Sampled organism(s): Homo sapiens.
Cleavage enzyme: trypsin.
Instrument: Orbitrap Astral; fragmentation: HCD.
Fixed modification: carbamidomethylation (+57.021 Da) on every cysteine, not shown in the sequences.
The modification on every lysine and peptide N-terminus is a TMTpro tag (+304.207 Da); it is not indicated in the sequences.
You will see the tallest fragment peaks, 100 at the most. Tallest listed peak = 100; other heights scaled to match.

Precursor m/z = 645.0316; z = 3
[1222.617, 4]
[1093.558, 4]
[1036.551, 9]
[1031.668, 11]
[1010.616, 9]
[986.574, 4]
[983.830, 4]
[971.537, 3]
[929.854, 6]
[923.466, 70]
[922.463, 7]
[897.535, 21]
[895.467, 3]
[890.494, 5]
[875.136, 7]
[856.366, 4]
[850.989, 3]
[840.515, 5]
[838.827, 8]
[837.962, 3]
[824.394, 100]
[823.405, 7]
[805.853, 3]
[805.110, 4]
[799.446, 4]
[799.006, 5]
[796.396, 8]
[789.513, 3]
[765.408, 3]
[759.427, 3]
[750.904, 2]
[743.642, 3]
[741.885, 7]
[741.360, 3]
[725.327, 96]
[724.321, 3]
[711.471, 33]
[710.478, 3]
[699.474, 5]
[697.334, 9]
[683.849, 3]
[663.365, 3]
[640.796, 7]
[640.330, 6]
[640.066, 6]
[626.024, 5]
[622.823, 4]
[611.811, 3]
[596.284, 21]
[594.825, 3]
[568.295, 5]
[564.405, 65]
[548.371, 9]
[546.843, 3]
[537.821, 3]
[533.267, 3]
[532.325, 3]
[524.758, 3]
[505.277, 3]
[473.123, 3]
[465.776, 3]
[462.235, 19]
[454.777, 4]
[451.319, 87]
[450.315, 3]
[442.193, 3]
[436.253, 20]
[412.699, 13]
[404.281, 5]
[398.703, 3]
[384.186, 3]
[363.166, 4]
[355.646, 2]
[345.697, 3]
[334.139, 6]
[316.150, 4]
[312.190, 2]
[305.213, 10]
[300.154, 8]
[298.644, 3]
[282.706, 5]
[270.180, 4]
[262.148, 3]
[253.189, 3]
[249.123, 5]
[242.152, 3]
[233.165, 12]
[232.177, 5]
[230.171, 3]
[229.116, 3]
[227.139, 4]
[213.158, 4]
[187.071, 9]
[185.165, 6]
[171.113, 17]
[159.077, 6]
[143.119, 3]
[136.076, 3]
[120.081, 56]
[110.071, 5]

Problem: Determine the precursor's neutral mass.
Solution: 1932.073 Da, the result of (m/z minus 1.00728) times 3.

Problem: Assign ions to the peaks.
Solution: {"451.319": "y1", "564.405": "y2", "282.706": "y2^2", "711.471": "y3", "840.515": "y4", "897.535": "y5", "1010.616": "y6", "436.253": "b1", "596.284": "b2", "725.327": "b3", "824.394": "b4", "923.466": "b5", "1036.551": "b6", "1093.558": "b7", "1222.617": "b8", "546.843": "y7-NH3^2", "568.295": "a2", "697.334": "a3", "796.396": "a4", "895.467": "a5", "143.119": "internal LG-CO", "159.077": "internal GE-CO", "171.113": "internal LG", "185.165": "internal VL-CO", "187.071": "internal GE", "213.158": "internal VL", "229.116": "internal EV", "270.180": "internal VLG", "300.154": "internal LGE", "334.139": "internal GEF", "120.081": "immonium F", "305.213": "tag ion"}

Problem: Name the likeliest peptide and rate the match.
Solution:
  MCEVVLGEFLK: 0.99

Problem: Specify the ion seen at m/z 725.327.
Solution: m/z 725.327 is identified as b3, representing the first 3 residues (MCE), charge 1+.